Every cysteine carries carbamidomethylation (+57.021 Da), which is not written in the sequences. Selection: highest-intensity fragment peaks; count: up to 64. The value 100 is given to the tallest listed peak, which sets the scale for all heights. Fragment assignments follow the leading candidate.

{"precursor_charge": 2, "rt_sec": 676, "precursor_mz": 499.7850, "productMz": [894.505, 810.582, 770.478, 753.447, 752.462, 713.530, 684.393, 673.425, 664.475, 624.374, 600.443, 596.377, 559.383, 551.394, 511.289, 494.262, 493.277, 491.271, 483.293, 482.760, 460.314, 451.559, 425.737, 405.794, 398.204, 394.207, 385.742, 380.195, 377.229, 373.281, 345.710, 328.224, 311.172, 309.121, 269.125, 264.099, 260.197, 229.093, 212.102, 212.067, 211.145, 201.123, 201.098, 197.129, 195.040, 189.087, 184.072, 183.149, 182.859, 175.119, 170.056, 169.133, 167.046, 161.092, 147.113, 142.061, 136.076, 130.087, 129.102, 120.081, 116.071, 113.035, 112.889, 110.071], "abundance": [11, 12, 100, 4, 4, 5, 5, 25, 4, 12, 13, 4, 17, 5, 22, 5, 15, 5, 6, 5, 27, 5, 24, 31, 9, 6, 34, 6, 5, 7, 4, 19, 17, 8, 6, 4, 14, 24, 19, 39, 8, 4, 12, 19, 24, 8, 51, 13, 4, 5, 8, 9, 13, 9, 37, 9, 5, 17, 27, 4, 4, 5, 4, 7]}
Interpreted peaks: 147.113 is y1 +K, 260.197 is y2 +I, 373.281 is y3 +L, 460.314 is y4 +S, 559.383 is y5 +V, 673.425 is y6 +N, 770.478 is y7 +P, 385.742 is y7 2+, 229.093 is b2 +NN, 129.102 is y1-H2O, 130.087 is y1-NH3, 752.462 is y7-H2O, 753.447 is y7-NH3, 377.229 is y7-NH3 2+, 212.067 is b2-NH3, 309.121 is b3-NH3, 201.098 is a2, 491.271 is p-NH3 2+, 201.123 is int(SL), 212.102 is int(NP), 311.172 is int(PNV), 398.204 is int(PNVS), 511.289 is int(PNVSL), 624.374 is int(PNVSLI)
Top hit: NNPNVSLIK
Estimated probability: 99%
Next best: none in contention
PTMs: none | Formula: C43H75N13O14 | Theoretical neutral mass: 997.5556 Da | Matched intensity: 55% | Backbone bonds with an ion: 7 of 8 | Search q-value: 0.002 | Measured neutral mass: 997.555 Da

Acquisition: Source organism: Saccharomyces cerevisiae. Sample conditions: material: affinity-purified protein complexes from cell lysate; medium: YPD rich medium; time: grown to OD600 1.0; extract: anti-FLAG or IgG bead affinity purification, on-bead trypsin digest. The digest was prepared with trypsin. Instrument = Q Exactive HF; fragmentation = HCD.